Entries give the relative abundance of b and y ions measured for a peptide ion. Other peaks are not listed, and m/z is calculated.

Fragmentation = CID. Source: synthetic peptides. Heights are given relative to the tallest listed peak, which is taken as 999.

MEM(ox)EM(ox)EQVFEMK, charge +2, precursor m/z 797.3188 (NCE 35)
261.0904 167 b(2)+
278.1533 220 y(2)+
391.1993 139 y(6)++
407.1959 264 y(3)+
408.1258 158 b(3)+
529.2383 45 y(8)++
537.1683 344 b(4)+
554.2643 999 y(4)+
653.3327 599 y(5)+
667.2773 960 y(10)++
684.2037 289 b(5)+
781.3913 503 y(6)+
813.2463 22 b(6)+
910.4339 309 y(7)+
941.3049 241 b(7)+
1040.3733 428 b(8)+
1057.4692 243 y(8)+
1186.5118 277 y(9)+
1187.4418 456 b(9)+
1316.4844 192 b(10)+
1333.5472 159 y(10)+
1447.5248 232 b(11)+
1462.5898 14 y(11)+

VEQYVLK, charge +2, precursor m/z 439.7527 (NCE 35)
147.1128 29 y(1)+
229.1183 311 b(2)+
260.1969 62 y(2)+
325.6972 10 y(5)++
357.1768 48 b(3)+
359.2653 28 y(3)+
390.2185 15 y(6)++
520.2402 18 b(4)+
522.3286 142 y(4)+
619.3086 42 b(5)+
650.3872 999 y(5)+
732.3926 60 b(6)+
779.4298 216 y(6)+

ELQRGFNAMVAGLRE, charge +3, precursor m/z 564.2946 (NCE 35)
209.1264 5 y(3)++
243.1339 16 b(2)+
264.1505 2 b(4)++
273.1557 13 y(5)++
304.1616 207 y(2)+
322.6899 95 y(6)++
366.1954 14 b(6)++
371.1925 24 b(3)+
388.2102 99 y(7)++
417.2456 190 y(3)+
423.2169 49 b(7)++
423.7287 49 y(8)++
458.7354 181 b(8)++
474.2671 850 y(4)+
480.7502 39 y(9)++
524.2557 310 b(9)++
527.2936 97 b(4)+
545.3042 999 y(5)+
573.7899 379 b(10)++
584.3151 17 b(5)+
609.3084 489 b(11)++
637.8192 79 b(12)++
644.3726 456 y(6)+
660.8457 57 y(12)++
694.3612 95 b(13)++
724.8750 88 y(13)++
731.3835 39 b(6)+
772.4117 915 b(14)++
775.4131 117 y(7)+
781.4170 47 y(14)++
845.4265 39 b(7)+
846.4502 51 y(8)+
916.4636 86 b(8)+
960.4931 9 y(9)+
1047.5040 73 b(9)+
1146.5724 7 b(10)+
1274.6310 1 b(12)+

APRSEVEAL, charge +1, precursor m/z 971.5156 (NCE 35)
325.1983 52 b(3)+
412.2303 36 b(4)+
541.2729 299 b(5)+
560.2926 7 y(5)+
640.3413 95 b(6)+
647.3246 9 y(6)+
769.3839 999 b(7)+
803.4258 690 y(7)+
840.4210 319 b(8)+
900.4785 76 y(8)+

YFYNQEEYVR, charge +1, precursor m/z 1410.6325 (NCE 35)
437.2507 266 y(3)+
474.2024 65 b(3)+
566.2933 999 y(4)+
588.2453 83 b(4)+
695.3359 122 y(5)+
716.3038 146 b(5)+
823.3945 271 y(6)+
845.3464 141 b(6)+
937.4374 329 y(7)+
974.3890 206 b(7)+
1100.5007 636 y(8)+
1137.4524 158 b(8)+
1236.5208 141 b(9)+
1247.5691 179 y(9)+

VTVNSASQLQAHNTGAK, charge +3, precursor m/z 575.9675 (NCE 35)
188.6132 1 y(4)++
201.1234 371 b(2)+
218.1499 3 y(2)+
245.6346 1 y(5)++
275.1714 9 y(3)+
300.1918 29 b(3)+
314.1641 13 y(6)++
349.6826 27 y(7)++
376.2191 30 y(4)+
414.2347 172 b(4)+
470.2540 136 y(9)++
490.2620 118 y(5)+
501.2667 77 b(5)+
572.3038 1 b(6)+
618.8202 9 b(12)++
627.3209 97 y(6)+
659.3359 17 b(7)+
675.8417 19 b(13)++
698.3580 151 y(7)+
726.3655 5 b(14)++
754.8762 999 b(15)++
787.3945 34 b(8)+
790.3948 27 b(16)++
826.4166 85 y(8)+
900.4785 13 b(9)+
939.5007 48 y(9)+
1028.5371 7 b(10)+
1067.5592 6 y(10)+
1099.5742 1 b(11)+
1154.5913 9 y(11)+
1225.6284 2 y(12)+
1236.6332 1 b(12)+
1312.6604 1 y(13)+
1350.6760 1 b(13)+

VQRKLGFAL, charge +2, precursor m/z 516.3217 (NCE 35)
203.1390 160 y(2)+
228.1343 136 b(2)+
313.2108 49 b(5)++
341.7216 37 b(6)++
350.2074 51 y(3)+
384.2354 213 b(3)+
407.2289 45 y(4)+
415.2558 582 b(7)++
450.7743 999 b(8)++
466.7874 273 y(8)++
512.3303 55 b(4)+
520.3130 9 y(5)+
625.4144 502 b(5)+
648.4079 107 y(6)+
682.4359 233 b(6)+
804.5090 178 y(7)+
829.5043 248 b(7)+
900.5414 83 b(8)+
932.5676 16 y(8)+

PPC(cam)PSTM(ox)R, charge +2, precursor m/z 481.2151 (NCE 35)
175.1190 195 y(1)+
195.1128 59 b(2)+
355.1435 351 b(3)+
384.1624 375 y(6)++
432.6888 999 y(7)++
510.2341 63 y(4)+
539.2283 91 b(5)+
607.2868 730 y(5)+
767.3174 122 y(6)+
787.3113 120 b(7)+
864.3702 128 y(7)+